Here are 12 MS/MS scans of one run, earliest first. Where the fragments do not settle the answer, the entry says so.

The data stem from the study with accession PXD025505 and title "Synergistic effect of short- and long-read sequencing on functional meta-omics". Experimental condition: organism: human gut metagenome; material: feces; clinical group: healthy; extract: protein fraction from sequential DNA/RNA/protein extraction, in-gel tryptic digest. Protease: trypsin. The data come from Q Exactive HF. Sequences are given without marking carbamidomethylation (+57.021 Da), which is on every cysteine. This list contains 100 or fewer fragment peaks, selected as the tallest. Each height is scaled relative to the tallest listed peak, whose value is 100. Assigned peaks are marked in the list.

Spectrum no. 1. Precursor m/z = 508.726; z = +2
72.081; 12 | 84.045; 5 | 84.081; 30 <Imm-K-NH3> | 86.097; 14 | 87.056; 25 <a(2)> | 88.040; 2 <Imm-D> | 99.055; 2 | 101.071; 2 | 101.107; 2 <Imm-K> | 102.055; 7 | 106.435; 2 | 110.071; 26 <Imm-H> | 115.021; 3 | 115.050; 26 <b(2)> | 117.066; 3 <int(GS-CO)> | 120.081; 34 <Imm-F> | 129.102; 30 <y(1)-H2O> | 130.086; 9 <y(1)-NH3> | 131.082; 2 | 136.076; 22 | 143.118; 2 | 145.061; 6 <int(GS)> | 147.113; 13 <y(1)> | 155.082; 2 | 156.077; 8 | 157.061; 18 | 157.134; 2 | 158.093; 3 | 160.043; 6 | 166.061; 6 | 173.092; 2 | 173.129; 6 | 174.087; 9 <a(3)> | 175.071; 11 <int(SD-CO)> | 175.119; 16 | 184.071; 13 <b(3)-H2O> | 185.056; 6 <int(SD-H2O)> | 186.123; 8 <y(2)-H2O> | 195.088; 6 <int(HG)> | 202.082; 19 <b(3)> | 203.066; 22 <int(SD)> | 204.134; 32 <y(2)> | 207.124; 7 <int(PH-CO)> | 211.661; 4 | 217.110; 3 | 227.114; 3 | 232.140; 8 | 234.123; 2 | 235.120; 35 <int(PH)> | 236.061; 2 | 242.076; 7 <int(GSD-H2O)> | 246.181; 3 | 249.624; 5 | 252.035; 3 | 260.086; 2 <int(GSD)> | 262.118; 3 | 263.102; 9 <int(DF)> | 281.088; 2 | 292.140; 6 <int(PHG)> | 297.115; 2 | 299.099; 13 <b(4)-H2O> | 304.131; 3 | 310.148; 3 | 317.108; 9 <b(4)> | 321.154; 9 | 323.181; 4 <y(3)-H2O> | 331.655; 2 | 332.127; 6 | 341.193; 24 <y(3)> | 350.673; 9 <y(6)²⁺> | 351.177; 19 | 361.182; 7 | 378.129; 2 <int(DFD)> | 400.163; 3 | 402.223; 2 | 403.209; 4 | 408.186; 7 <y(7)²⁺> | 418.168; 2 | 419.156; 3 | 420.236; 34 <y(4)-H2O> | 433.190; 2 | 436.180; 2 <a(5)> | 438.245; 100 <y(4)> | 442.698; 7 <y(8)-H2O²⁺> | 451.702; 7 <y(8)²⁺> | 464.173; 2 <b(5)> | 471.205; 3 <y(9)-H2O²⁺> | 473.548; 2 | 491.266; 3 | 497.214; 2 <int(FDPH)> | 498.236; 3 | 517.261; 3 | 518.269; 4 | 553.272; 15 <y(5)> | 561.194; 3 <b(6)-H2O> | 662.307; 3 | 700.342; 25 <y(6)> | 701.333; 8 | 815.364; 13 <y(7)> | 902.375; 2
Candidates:
- GGSDFDPHGK	secure, 99%

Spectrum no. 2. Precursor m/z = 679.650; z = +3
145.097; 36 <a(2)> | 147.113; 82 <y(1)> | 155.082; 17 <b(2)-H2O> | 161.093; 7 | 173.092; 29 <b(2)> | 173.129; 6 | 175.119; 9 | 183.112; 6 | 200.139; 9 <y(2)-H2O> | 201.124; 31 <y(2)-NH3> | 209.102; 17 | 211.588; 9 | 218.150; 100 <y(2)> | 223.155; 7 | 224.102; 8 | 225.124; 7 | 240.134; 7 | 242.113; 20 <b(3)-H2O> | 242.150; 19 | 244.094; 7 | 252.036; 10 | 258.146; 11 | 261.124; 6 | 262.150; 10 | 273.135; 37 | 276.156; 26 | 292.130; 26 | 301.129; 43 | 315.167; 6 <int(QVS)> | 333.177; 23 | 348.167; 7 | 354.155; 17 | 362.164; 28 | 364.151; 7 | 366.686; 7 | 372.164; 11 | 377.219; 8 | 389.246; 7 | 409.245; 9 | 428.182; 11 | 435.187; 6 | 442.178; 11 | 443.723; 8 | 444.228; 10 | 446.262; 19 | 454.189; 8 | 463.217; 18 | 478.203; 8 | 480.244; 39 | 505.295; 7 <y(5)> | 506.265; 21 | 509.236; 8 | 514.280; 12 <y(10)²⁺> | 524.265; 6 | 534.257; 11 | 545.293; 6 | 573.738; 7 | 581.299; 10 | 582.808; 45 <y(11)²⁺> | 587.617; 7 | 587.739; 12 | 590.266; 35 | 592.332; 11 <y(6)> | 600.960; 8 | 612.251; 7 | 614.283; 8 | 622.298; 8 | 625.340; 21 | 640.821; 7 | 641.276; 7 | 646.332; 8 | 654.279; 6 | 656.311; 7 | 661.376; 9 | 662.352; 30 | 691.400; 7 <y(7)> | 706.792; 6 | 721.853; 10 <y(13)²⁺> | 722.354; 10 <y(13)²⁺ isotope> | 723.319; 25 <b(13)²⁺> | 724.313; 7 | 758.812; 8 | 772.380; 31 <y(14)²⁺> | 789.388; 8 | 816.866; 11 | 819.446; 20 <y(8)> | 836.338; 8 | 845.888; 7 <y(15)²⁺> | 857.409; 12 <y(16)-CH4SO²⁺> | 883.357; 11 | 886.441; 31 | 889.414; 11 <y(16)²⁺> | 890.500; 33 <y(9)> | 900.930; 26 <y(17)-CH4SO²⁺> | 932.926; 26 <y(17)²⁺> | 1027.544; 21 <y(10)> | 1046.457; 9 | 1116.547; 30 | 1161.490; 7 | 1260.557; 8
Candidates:
- ATSSM[+15.9949]TYDHHAQVSSSIAK	secure, 99%

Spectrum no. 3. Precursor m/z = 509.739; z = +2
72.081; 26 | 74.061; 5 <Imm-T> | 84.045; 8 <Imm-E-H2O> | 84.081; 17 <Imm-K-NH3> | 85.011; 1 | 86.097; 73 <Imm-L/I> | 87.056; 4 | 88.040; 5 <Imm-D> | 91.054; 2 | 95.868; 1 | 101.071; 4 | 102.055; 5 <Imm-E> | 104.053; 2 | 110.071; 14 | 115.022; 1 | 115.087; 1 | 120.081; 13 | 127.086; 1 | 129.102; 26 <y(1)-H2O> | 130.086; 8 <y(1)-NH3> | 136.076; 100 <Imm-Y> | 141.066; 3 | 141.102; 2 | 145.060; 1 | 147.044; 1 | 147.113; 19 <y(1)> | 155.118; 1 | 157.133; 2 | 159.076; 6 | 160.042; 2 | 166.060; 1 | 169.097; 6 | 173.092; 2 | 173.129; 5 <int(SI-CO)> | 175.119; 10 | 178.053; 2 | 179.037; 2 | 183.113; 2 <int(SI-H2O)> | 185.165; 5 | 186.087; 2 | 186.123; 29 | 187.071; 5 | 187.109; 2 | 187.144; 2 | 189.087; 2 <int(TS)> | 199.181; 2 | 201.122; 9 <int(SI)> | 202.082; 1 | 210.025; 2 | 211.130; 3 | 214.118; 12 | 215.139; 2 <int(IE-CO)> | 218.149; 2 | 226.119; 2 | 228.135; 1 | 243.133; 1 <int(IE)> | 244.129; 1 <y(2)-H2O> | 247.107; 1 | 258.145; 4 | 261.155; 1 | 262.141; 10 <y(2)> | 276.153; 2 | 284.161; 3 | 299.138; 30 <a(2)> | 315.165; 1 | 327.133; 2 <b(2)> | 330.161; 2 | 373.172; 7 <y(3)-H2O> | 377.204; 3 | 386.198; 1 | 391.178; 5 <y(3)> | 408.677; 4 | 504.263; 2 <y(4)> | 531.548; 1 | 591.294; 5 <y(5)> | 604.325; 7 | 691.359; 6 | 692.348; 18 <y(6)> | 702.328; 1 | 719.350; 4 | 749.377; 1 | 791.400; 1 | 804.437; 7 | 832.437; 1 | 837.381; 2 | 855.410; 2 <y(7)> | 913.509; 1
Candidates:
- YYTSIEDK	secure, 99%

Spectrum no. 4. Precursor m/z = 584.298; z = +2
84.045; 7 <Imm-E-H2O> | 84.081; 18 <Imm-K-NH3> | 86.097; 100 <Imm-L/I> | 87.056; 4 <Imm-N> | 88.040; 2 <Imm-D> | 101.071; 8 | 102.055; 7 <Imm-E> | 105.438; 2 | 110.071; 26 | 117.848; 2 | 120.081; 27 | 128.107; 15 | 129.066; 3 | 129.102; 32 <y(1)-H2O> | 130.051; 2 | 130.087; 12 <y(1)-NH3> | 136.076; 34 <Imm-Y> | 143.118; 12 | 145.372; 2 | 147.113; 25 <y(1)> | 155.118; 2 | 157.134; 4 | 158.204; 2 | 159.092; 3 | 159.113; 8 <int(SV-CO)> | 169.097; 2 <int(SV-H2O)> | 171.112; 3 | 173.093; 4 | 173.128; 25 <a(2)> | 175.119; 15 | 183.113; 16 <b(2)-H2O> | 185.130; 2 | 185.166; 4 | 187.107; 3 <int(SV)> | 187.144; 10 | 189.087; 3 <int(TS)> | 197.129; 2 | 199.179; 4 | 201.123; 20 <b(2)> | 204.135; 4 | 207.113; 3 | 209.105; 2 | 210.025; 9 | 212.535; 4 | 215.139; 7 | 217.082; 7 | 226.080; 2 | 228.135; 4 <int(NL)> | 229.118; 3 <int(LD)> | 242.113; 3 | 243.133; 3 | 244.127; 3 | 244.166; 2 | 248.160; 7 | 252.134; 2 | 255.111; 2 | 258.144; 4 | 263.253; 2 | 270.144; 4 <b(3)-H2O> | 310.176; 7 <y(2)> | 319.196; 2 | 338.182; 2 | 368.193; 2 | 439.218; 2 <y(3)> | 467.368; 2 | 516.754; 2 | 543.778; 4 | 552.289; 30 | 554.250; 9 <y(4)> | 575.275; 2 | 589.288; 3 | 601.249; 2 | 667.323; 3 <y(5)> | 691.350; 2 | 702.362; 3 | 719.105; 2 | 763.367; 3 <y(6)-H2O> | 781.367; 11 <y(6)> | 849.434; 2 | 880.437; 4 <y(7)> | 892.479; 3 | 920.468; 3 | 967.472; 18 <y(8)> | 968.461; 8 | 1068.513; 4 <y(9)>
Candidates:
- VTSVNLDEYK	secure, 99%

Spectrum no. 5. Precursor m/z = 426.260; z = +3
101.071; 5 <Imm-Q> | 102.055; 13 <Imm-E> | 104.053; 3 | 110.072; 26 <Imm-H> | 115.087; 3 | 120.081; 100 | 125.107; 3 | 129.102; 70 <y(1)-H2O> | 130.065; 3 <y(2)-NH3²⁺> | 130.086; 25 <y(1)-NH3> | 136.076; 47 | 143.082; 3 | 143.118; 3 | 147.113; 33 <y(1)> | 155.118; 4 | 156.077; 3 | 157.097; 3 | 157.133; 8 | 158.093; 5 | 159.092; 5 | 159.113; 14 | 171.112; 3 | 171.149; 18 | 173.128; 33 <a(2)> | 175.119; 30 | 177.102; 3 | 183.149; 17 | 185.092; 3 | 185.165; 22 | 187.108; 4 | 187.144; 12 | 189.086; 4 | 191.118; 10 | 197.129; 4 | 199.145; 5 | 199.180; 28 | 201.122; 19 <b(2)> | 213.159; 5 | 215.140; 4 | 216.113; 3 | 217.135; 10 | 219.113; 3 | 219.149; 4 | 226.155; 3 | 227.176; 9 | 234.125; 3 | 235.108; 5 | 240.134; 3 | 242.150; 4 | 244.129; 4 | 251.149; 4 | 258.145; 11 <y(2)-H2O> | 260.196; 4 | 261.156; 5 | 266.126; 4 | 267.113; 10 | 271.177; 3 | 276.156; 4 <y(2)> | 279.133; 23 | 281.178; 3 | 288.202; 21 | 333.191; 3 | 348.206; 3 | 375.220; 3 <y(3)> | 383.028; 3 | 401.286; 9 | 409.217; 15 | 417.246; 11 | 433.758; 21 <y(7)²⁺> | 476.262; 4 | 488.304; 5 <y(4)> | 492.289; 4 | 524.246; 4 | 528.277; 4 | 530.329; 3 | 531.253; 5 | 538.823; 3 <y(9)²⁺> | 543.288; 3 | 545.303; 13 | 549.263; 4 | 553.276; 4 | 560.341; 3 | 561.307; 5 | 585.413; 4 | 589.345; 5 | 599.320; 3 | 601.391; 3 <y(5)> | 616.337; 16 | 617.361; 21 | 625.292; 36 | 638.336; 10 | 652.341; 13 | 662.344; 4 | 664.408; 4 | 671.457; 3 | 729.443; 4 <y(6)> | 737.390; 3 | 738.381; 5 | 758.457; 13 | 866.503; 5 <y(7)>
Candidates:
- LSPIHQILVEK	secure, 99%
Probable co-eluting peptide: KDGFTLAQEIR, charge 3, m/z 426.57; its peaks: y(1) 175.119, b(2) 244.129, y(2) 288.202, y(3) 417.246, y(4) 545.303, b(5) 549.263, y(5) 616.337, b(6) 662.344

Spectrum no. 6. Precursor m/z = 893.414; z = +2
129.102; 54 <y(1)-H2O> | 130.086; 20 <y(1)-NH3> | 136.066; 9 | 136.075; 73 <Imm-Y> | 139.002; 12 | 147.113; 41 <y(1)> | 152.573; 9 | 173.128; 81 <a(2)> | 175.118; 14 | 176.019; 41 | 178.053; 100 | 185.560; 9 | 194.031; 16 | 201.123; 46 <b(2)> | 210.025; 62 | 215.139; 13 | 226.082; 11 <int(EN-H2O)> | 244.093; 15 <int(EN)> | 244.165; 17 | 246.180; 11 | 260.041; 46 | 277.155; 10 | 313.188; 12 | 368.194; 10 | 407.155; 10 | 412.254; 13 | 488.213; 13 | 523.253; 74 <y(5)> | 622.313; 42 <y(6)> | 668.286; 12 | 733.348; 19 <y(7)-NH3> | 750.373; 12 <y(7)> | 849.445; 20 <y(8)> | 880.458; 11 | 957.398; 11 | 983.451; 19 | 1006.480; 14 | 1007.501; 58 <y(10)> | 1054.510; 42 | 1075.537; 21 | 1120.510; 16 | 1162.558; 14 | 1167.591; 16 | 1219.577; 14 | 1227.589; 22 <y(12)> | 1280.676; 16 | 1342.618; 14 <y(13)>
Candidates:
- TVENDGYSAVQVGFGDK	secure, 99%

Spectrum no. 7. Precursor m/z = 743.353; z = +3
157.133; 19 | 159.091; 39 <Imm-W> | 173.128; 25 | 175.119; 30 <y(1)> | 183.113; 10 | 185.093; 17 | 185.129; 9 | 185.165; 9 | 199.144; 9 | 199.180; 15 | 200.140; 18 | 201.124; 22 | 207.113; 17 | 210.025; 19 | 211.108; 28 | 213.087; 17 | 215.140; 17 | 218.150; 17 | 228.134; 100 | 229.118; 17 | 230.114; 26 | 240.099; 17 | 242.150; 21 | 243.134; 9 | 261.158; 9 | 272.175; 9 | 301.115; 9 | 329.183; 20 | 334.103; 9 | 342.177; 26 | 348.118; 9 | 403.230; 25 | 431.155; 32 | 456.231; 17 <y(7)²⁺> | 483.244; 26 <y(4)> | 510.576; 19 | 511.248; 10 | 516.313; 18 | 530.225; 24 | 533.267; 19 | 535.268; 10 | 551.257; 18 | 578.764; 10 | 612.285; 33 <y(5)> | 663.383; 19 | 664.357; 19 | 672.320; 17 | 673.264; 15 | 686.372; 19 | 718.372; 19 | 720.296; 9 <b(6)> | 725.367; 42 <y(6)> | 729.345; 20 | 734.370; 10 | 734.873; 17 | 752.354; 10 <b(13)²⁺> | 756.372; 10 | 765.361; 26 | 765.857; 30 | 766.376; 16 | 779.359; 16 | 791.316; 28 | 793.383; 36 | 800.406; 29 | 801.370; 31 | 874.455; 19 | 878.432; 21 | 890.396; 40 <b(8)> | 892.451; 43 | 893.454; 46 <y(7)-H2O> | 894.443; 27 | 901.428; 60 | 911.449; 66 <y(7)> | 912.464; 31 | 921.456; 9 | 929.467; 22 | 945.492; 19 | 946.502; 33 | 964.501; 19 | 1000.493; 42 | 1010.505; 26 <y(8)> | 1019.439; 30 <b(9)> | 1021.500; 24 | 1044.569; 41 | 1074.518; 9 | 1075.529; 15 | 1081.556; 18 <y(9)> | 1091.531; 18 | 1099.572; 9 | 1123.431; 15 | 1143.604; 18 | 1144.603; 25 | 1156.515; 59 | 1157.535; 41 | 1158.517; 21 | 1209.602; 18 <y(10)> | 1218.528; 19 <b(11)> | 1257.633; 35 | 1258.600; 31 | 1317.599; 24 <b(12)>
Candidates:
- ARDFDDAVEQAVWLEHGNR	secure, 99%
Probable co-eluting peptide: LGEHNIEVLEGNEQFINAAK, charge 3, m/z 742.37; its peaks: y(2) 218.150, y(4) 403.230, y(5) 516.313, b(5) 551.257, y(6) 663.383, b(7) 793.383, b(8) 892.451

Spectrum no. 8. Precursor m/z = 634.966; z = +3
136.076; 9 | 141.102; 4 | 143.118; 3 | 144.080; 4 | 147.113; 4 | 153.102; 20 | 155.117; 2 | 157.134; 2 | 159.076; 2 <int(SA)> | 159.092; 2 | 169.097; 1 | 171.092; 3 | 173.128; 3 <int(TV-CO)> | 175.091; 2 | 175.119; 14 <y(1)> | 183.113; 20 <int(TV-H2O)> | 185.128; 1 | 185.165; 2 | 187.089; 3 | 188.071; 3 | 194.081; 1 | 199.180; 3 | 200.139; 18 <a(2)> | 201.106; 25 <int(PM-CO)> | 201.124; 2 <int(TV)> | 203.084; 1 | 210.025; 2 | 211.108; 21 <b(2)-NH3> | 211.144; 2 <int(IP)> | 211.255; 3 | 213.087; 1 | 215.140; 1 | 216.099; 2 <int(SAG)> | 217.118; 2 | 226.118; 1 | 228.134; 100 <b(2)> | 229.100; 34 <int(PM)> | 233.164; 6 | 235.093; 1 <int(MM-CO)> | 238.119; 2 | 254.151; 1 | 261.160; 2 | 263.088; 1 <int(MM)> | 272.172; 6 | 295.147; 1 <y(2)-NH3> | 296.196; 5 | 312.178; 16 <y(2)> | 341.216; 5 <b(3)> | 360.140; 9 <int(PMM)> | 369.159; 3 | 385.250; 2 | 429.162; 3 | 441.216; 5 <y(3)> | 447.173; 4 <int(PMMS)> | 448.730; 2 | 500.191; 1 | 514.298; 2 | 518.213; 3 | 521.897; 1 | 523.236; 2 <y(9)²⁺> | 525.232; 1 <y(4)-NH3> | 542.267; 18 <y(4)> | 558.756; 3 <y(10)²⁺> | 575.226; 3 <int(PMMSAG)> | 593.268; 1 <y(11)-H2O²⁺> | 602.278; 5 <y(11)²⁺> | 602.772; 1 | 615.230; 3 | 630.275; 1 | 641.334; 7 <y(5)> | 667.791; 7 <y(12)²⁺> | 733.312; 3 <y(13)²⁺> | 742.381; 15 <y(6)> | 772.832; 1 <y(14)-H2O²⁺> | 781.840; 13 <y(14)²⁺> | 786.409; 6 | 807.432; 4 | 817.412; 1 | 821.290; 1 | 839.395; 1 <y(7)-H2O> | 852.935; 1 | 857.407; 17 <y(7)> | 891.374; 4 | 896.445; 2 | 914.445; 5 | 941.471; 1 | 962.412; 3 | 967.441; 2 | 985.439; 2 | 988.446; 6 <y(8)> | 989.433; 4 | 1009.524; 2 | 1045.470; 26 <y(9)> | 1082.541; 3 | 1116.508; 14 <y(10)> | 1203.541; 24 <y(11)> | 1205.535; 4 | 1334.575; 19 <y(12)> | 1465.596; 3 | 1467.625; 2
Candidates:
- LNIPMMSAGMDTVTEHR	secure, 99%

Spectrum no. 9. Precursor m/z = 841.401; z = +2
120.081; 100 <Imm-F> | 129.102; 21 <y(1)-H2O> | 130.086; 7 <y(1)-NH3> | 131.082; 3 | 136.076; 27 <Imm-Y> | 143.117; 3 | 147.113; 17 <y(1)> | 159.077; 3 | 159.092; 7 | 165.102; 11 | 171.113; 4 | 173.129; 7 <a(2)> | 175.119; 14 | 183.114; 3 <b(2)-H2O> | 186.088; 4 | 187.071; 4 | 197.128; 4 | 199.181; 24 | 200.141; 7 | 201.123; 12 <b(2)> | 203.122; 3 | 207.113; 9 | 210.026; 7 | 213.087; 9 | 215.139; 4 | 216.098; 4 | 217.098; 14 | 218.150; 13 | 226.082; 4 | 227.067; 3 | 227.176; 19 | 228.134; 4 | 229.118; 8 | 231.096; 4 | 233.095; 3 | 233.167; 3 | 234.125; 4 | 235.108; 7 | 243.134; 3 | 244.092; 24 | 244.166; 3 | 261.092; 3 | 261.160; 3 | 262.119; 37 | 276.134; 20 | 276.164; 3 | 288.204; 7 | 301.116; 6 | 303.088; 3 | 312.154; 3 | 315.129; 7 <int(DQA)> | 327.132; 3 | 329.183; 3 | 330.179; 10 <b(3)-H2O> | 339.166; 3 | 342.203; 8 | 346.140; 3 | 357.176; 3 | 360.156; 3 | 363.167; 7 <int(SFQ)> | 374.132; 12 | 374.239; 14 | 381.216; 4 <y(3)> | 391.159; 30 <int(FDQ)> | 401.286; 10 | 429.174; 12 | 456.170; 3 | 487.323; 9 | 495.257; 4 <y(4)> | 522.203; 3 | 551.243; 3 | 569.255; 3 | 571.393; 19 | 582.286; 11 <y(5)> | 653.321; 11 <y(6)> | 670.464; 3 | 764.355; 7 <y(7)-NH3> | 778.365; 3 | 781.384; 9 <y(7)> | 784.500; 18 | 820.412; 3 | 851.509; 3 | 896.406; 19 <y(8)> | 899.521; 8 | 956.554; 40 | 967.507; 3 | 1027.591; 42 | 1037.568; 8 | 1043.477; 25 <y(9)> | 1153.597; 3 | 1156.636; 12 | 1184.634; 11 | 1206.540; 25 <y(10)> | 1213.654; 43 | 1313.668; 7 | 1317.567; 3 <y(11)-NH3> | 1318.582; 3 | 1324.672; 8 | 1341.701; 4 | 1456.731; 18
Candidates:
- LSFQYFDQASNSFK	secure, 99%
Probable co-eluting peptide: LLDQGEAGDNVGLLLR, charge 2, m/z 841.96; its peaks: y(1) 175.119, b(2) 227.176, y(2) 288.204, b(3) 342.203, y(3) 401.286, y(5) 571.393, y(6) 670.464, y(7) 784.500, y(9) 956.554, y(10) 1027.591, y(11) 1156.636, y(12) 1213.654, y(13) 1341.701, y(14) 1456.731

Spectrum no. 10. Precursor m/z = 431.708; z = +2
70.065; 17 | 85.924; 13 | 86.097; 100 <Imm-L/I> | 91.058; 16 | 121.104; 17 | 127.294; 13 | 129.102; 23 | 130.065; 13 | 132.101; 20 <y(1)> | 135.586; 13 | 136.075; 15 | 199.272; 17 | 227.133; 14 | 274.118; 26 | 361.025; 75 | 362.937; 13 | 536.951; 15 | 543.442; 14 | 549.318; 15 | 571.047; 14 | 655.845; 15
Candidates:
- KEMNNNL	uncertain, 60%
- something unlisted	uncertain, 40%

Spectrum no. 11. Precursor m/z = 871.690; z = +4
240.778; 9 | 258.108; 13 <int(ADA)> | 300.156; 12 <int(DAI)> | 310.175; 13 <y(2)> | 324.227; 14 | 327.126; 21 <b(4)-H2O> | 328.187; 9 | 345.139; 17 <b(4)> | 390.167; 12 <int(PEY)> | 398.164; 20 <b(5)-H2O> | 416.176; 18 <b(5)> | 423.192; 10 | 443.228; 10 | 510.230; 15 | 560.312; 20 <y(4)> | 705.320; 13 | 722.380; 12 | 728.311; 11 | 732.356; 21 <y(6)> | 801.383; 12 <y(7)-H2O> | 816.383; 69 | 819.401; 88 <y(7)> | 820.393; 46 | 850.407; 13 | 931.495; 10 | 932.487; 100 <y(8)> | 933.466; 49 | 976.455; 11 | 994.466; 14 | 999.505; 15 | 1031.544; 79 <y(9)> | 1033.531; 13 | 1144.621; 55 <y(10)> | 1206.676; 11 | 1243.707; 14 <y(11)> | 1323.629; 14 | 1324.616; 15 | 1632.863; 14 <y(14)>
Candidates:
- GTADAISQNIDFIDKFDPEYVLVLSGDHIYK	probable, 90%

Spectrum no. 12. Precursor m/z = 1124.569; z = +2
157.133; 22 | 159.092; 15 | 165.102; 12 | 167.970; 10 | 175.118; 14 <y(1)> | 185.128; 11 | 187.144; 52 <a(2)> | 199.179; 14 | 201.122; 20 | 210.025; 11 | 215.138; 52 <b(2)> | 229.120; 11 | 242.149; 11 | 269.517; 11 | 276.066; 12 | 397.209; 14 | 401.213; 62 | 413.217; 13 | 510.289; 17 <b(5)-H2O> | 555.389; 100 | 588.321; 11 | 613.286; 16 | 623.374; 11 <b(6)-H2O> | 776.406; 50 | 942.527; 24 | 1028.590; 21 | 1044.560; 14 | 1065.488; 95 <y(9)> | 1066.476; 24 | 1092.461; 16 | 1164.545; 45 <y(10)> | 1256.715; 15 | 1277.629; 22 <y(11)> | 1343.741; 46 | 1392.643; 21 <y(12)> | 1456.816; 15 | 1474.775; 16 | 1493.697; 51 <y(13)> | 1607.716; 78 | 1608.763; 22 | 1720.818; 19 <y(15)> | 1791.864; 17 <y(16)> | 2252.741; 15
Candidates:
- TILEALNTDLVCDAINVAM[+15.9949]R	probable, 90%